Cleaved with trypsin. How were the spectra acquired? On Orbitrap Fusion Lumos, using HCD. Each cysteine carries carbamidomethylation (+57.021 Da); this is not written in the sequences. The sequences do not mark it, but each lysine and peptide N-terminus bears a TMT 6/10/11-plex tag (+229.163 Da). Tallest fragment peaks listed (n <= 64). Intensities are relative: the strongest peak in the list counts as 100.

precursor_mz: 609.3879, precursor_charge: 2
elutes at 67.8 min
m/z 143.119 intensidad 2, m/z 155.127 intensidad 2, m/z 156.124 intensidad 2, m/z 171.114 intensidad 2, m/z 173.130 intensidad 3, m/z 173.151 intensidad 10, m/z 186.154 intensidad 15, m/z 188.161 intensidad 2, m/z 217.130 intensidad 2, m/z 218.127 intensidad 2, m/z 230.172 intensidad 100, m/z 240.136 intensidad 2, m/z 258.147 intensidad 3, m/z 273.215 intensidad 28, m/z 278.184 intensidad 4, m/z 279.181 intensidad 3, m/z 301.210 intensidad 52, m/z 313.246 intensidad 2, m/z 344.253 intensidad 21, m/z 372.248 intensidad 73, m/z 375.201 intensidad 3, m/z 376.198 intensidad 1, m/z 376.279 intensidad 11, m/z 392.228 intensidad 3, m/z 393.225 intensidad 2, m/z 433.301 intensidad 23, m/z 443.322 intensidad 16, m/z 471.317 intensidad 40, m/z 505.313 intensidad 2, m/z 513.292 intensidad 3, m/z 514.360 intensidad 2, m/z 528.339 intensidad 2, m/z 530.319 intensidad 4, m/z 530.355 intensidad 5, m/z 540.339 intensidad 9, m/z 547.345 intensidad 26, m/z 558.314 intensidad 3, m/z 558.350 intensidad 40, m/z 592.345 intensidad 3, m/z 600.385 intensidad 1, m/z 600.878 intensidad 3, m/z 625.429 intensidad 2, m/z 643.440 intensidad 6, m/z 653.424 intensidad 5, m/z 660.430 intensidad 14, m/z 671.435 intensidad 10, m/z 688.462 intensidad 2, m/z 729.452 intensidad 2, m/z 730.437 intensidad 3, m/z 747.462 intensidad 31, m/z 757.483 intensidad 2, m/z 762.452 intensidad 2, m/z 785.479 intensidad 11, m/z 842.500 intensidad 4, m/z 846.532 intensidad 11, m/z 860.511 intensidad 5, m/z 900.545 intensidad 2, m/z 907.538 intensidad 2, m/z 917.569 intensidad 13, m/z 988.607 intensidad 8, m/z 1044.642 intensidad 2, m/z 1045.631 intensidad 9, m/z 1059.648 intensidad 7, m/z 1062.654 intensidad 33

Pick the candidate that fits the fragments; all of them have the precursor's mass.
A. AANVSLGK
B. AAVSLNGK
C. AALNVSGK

B, sequence AAVSLNGK. In terms of matched b and y ions, the counts are 8 for A, 14 for B and 8 for C.

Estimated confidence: 0.99
Identified fragments:
AV-CO internal	143.12
AV internal	171.11
intact tag	230.17
AVS-H2O internal	240.14
AVS internal	258.15
a1	273.22
b1	301.21
a2	344.25
b2	372.25
y1	376.28
y2	433.30
a3	443.32
b3	471.32
y3-NH3	530.32
a4	530.36
b4-H2O	540.34
y3	547.35
b4	558.35
precursor-H2O 2+	600.39
precursor-NH3 2+	600.88
a5	643.44
b5-H2O	653.42
y4	660.43
b5	671.44
y5-H2O	729.45
y5-NH3	730.44
y5	747.46
a6	757.48
b6	785.48
b7	842.50
y6	846.53
y7-NH3	900.55
y7	917.57